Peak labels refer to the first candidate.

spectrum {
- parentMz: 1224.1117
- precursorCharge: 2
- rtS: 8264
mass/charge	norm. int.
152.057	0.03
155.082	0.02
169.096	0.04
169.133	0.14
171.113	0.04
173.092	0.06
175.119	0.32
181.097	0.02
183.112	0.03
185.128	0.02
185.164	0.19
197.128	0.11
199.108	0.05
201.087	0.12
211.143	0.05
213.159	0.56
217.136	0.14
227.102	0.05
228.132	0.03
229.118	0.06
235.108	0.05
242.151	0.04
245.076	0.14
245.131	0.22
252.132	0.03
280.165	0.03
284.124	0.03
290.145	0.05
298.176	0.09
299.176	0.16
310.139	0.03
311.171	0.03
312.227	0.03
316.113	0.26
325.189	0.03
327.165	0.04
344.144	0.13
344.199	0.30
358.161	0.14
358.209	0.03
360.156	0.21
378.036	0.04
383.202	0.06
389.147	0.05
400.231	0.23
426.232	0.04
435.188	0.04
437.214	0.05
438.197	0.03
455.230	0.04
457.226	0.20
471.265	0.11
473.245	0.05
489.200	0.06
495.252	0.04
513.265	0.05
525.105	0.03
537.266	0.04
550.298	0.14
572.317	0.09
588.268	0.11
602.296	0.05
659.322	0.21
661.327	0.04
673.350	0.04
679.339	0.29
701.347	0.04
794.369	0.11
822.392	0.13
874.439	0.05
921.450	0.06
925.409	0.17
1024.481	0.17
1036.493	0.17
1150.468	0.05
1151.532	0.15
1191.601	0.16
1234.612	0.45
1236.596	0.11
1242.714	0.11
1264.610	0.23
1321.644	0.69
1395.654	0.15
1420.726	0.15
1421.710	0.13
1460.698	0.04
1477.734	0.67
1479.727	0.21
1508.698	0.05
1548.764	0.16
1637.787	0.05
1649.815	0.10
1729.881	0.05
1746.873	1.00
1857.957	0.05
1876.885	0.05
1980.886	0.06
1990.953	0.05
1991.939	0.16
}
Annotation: 155.082 is int. TA-18; 171.113 is int. PT-28; 173.092 is int. TA; 175.119 is y1; 181.097 is int. PT-18; 185.164 is a2; 199.108 is int. PT; 211.143 is int. PI; 213.159 is b2; 217.136 is int. LM-28; 227.102 is int. EP; 228.132 is int. AGV; 229.118 is int. LD; 245.076 is int. DE; 245.131 is int. LM; 280.165 is int. SPI-18; 290.145 is y2; 298.176 is int. SPI; 327.165 is int. PTAG; 344.199 is b3; 358.161 is int. LDE; 360.156 is int. MLD; 426.232 is int. PTAGV; 437.214 is y3; 473.245 is int. LMLD; 489.200 is int. MLDE; 513.265 is int. PTAGVS; 550.298 is y4; 572.317 is b5; 661.327 is y11^2+; 679.339 is y5; 701.347 is b6; 794.369 is y6; 925.409 is y7; 1024.481 is y8; 1234.612 is y10; 1321.644 is y11; 1420.726 is y12; 1460.698 is y13-17; 1477.734 is y13; 1548.764 is y14; 1649.815 is y15; 1746.873 is y16; 1990.953 is y18
Suggested sequence: VLMLDEPTAGVSPIVMDELFDR - 99%
Formula: C108H175N25O35S2
Theoretical neutral mass: 2446.2124 Da
Matched intensity: 60%
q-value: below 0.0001
Source protein: Branched-chain amino acid ABC transporter, ATP-binding protein (SPO1937, Q5LS33)
Precursor neutral mass: 2446.209 Da
Order taken from the database: V1-L2, P13-I14

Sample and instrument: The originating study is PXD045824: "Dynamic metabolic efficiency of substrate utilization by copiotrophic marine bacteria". Species listed for the study: Alteromonas macleodii and Ruegeria pomeroyi DSS-3. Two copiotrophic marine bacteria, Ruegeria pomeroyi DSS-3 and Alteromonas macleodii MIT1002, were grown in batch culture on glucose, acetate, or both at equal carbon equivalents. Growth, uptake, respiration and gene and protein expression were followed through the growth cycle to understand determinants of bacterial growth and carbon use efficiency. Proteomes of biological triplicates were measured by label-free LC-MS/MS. Experimental condition: strain: DSS-3; material: cells; medium: glucose + acetate. The peptides come from proteins digested with trypsin. Tandem mass spectra were obtained on Orbitrap Fusion.